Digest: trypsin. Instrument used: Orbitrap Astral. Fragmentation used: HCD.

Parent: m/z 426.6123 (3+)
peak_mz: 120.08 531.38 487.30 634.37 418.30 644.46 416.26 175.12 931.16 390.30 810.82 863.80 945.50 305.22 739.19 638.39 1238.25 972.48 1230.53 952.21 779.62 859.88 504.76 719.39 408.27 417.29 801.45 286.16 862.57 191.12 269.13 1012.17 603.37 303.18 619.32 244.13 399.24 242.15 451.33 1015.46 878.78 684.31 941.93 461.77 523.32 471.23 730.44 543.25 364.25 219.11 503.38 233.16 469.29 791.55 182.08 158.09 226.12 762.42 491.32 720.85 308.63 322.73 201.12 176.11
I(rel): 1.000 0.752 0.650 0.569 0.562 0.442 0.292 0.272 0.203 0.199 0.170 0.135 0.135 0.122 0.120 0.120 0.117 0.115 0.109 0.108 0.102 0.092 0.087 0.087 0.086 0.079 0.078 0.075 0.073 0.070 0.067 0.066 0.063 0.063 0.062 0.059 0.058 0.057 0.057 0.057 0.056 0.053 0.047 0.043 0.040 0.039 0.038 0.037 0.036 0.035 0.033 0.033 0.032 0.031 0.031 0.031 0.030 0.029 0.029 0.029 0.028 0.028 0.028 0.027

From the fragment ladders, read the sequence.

Given a precursor m/z of 426.6123 and a charge of 3+, the neutral mass equals 1276.815 Da.

Reading from the C-terminal end, the y series starts at water plus a proton (19.018):
y1 175.12: +156.10 = R
y2 303.18: +128.06 = Q
y3 416.26: +113.08 = L/I
y4 487.30: +71.04 = A
y5 634.37: +147.07 = F
Final y -> MH+: 643.45 = an unresolved gap

b series, N-terminal end first, starting from the mass of a proton (1.007):
b1 418.30: +417.29 = L/I with the terminal +304.21
b2 531.38: +113.08 = L/I
b3 644.46: +113.08 = L/I
b4 791.55: +147.09 = F

Result: (tmtpro)-LLLFAIQR, 1276.819 Da (calculated). These steps cannot tell L from I.

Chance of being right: 99%
Marked peaks: 120.08 (immonium F), 158.09 (y1-NH3), 175.12 (y1), 191.12 (int(FA-CO)), 219.11 (int(FA)), 242.15 (int(IQ)), 303.18 (y2), 390.30 (a1), 399.24 (y3-NH3), 416.26 (y3), 418.30 (b1), 469.29 (y4-H2O), 487.30 (y4), 503.38 (a2), 531.38 (b2), 634.37 (y5), 644.46 (b3), 791.55 (b4), 862.57 (b5)